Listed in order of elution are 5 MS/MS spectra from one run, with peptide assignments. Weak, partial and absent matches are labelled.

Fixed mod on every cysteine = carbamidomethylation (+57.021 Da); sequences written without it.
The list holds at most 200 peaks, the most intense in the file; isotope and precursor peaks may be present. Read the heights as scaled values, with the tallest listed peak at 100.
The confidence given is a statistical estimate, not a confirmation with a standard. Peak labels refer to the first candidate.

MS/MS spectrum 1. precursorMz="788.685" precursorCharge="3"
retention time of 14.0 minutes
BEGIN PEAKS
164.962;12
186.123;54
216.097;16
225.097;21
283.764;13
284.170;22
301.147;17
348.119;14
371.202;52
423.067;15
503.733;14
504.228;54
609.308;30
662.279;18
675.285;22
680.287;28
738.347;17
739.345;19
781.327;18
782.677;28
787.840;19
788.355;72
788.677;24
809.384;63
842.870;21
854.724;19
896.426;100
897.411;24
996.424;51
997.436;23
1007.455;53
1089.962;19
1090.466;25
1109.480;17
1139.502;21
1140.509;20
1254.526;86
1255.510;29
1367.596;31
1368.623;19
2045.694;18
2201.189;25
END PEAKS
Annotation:
m/z 284.170: y2
m/z 371.202: y3
m/z 609.308: y5
m/z 738.347: y6
m/z 809.384: y7
m/z 896.426: y8
m/z 1139.502: y10
m/z 1254.526: y11
m/z 1367.596: y12
m/z 186.123: b2
m/z 301.147: b3
m/z 680.287: b6
m/z 781.327: b7
m/z 996.424: b9
m/z 1007.455: y9-NH3
m/z 503.733: y9-H2O(2+)
m/z 504.228: y9-NH3(2+)
m/z 739.345: y13-H2O(2+)
m/z 662.279: b6-H2O
m/z 782.677: precursor-NH3(3+)
m/z 216.097: int SQ
m/z 225.097: int HS
m/z 1140.509: y10 iso1
Peptide call: GKDSYETSQLDDQSAETHSHK at M+1
Confidence: probable, 90%

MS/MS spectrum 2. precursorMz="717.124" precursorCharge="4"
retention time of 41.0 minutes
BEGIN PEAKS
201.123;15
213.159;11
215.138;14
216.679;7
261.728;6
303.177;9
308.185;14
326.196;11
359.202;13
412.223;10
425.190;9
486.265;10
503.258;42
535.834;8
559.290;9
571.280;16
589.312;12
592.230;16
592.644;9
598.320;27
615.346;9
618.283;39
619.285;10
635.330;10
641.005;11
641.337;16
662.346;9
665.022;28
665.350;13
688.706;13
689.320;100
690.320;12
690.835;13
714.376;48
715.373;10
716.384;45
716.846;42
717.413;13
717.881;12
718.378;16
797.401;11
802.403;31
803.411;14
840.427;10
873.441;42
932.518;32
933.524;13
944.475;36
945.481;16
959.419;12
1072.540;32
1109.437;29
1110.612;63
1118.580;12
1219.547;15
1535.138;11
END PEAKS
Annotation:
m/z 303.177: y2
m/z 503.258: y4
m/z 618.283: y5
m/z 689.320: y6
m/z 802.403: y7
m/z 873.441: y8
m/z 944.475: y9
m/z 1072.540: y10
m/z 486.265: b4
m/z 714.376: b6
m/z 840.427: b14(2+)
m/z 598.320: b15(3+)
m/z 641.005: b16(3+)
m/z 619.285: y5 iso1
m/z 641.337: b16(3+) iso1
m/z 690.320: y6 iso1
m/z 715.373: b6 iso1
m/z 803.411: y7 iso1
m/z 945.481: y9 iso1
Peptide call: LRSEIDHVKKQCANLQAAIADAEQR at M+1
Confidence: probable, 85%

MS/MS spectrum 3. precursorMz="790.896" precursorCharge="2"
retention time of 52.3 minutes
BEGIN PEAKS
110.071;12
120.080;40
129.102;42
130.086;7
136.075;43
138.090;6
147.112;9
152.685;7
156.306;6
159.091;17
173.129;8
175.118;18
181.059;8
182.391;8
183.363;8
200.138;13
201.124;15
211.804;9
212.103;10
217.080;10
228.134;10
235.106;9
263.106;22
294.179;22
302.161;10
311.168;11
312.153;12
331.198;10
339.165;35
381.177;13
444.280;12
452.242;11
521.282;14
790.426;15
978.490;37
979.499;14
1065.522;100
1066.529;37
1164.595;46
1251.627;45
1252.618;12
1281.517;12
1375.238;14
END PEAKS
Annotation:
m/z 175.118: y1
m/z 521.282: y4
m/z 978.490: y8
m/z 1065.522: y9
m/z 1164.595: y10
m/z 1251.627: y11
m/z 217.080: b2
m/z 312.153: b3-H2O
m/z 173.129: int SI-CO
m/z 201.124: int SI
m/z 120.080: immonium F
m/z 979.499: y8 iso1
m/z 1066.529: y9 iso1
Peptide call: ESISVSSEQLAQFR
Confidence: probable, 90%

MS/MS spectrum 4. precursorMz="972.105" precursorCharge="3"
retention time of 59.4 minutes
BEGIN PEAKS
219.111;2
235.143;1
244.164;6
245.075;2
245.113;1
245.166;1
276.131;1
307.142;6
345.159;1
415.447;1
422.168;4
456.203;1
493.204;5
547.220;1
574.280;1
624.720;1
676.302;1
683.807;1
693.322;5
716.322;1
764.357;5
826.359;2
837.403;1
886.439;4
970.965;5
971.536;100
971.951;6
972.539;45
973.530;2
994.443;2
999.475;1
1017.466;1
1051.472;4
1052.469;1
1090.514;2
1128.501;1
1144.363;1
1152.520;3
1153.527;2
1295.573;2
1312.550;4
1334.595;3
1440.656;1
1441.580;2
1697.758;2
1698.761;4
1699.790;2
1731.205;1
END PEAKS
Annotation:
m/z 307.142: y2
m/z 422.168: y3
m/z 493.204: y4
m/z 693.322: y6
m/z 764.357: y7
m/z 994.443: y9
m/z 1051.472: y10
m/z 1152.520: y11
m/z 1312.550: y12
m/z 1441.580: y13
m/z 676.302: b8
m/z 886.439: b10
m/z 1017.466: b11
m/z 826.359: y15-H2O(2+)
m/z 999.475: b11-H2O
m/z 219.111: int AF
m/z 245.075: int DE
m/z 276.131: int AFG
m/z 1052.469: y10 iso1
m/z 1153.527: y11 iso1
Peptide call: AAFGQGSGPIMLDEVQ[+0.9840]CTGTEASLADCK
Confidence: possible, 50%
Other contenders: AAFGQGSGPIMLDEVQCTGTEASLADCK at M+1 [possible, 40%]

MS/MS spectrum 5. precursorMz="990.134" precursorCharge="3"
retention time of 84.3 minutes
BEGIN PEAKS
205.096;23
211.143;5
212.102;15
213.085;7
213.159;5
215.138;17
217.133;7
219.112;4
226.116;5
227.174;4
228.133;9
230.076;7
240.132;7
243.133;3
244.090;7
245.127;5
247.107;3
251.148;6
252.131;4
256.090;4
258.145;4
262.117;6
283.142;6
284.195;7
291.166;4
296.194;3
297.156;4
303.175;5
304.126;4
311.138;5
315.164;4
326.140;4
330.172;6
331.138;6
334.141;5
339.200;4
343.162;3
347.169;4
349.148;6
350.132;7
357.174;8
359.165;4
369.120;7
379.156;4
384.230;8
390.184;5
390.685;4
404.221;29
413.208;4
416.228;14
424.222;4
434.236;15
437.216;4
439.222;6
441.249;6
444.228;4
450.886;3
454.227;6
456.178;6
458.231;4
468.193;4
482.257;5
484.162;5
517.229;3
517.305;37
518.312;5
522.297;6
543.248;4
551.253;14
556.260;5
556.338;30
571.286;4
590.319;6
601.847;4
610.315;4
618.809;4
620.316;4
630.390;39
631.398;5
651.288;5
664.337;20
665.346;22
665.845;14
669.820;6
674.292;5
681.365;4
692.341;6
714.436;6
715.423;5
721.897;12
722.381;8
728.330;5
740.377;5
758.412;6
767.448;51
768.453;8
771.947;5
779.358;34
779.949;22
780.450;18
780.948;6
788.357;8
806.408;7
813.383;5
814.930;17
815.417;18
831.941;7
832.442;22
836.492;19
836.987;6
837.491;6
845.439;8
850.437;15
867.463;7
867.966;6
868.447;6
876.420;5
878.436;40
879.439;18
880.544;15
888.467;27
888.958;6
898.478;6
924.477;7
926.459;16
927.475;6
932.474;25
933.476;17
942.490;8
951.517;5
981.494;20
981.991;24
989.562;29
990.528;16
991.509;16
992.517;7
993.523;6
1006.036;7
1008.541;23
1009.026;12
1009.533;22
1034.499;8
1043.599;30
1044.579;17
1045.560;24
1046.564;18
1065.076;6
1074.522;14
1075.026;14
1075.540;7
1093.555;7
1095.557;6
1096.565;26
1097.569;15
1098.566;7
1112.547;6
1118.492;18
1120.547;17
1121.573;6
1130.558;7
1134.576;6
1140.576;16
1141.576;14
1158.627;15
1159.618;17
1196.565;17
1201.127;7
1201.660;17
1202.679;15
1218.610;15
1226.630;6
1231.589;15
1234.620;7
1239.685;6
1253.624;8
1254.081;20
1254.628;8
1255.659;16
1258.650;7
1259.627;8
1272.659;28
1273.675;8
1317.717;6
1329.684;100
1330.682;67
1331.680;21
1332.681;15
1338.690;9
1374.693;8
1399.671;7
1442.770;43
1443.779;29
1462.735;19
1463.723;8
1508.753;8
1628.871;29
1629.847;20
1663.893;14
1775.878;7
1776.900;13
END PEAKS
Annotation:
m/z 303.175: y2
m/z 404.221: y3
m/z 517.305: y4
m/z 630.390: y5
m/z 767.448: y6
m/z 384.230: y6(2+)
m/z 880.544: y7
m/z 1043.599: y8
m/z 522.297: y8(2+)
m/z 1158.627: y9
m/z 1272.659: y10
m/z 1329.684: y11
m/z 665.346: y11(2+)
m/z 1442.770: y12
m/z 721.897: y12(2+)
m/z 1628.871: y13
m/z 814.930: y13(2+)
m/z 888.467: y14(2+)
m/z 981.494: y16(2+)
m/z 1074.522: y18(2+)
m/z 1196.565: y20(2+)
m/z 1254.081: y21(2+)
m/z 205.096: b2
m/z 262.117: b3
m/z 349.148: b4
m/z 1255.659: y10-NH3
m/z 806.408: y13-NH3(2+)
m/z 1130.558: y19-NH3(2+)
m/z 331.138: b4-H2O
m/z 444.228: b5-H2O
m/z 215.138: int LT
m/z 227.174: int LL
m/z 230.076: int ND
m/z 240.132: int GSL-H2O
m/z 244.090: int GEG
m/z 251.148: int LH
m/z 258.145: int GSL
m/z 334.141: int GEF
m/z 518.312: y4 iso1
m/z 631.398: y5 iso1
m/z 665.845: y11(2+) iso1
m/z 768.453: y6 iso1
m/z 981.991: y16(2+) iso1
m/z 1075.026: y18(2+) iso1
m/z 1330.682: y11 iso1
m/z 1331.680: y11 iso2
m/z 1332.681: y11 iso3
m/z 1443.779: y12 iso1
Peptide call: GFGSLN[+0.9840]DEGEGEFWLGNDYLHLLTQR
Confidence: possible, 60%
Other contenders: GFGSLNDEGEGEFWLGNDYLHLLTQR at M+1 [possible, 40%]

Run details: This one is from Homo sapiens. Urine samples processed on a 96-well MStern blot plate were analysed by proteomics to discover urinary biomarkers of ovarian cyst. Sample conditions: material: urine; method: MStern blot, Q Exactive, 75 min gradient, DDA. Digestion protease: trypsin. Fragmentation technique: HCD.